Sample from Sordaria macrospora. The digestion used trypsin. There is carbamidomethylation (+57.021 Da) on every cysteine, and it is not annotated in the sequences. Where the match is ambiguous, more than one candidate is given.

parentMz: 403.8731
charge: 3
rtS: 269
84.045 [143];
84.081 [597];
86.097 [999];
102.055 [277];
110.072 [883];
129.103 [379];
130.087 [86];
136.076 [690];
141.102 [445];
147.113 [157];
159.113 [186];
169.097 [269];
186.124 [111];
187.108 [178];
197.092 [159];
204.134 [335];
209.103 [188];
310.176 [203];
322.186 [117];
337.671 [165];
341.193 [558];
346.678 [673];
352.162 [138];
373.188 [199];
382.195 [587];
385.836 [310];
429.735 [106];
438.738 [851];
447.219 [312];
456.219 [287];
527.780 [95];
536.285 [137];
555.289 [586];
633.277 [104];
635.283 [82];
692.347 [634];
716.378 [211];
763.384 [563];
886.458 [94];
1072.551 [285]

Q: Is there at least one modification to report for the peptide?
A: Yes; oxidation on M1.

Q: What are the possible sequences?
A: M[+15.9949]SVIAHVDHGK
Confidence in the match: almost certain

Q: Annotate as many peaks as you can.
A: imm. K-NH3 at 84.081, imm. L/I at 86.097, imm. H at 110.072, y1-H2O at 129.103, y1-NH3 at 130.087, y1 at 147.113, y2-H2O at 186.124, y2-NH3 at 187.108, y2 at 204.134, internal AH at 209.103, internal IAH at 322.186, y6-H2O²⁺ at 337.671, y3 at 341.193, y6²⁺ at 346.678, internal HVD at 352.162, y7-H2O²⁺ at 373.188, y7²⁺ at 382.195, y8-H2O²⁺ at 429.735, y8²⁺ at 438.738, y4 at 456.219, y5 at 555.289, y6 at 692.347, y7 at 763.384

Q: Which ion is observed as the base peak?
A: Ion: imm. L/I. m/z: 86.097. Corresponds to the immonium ion of leucine or isoleucine.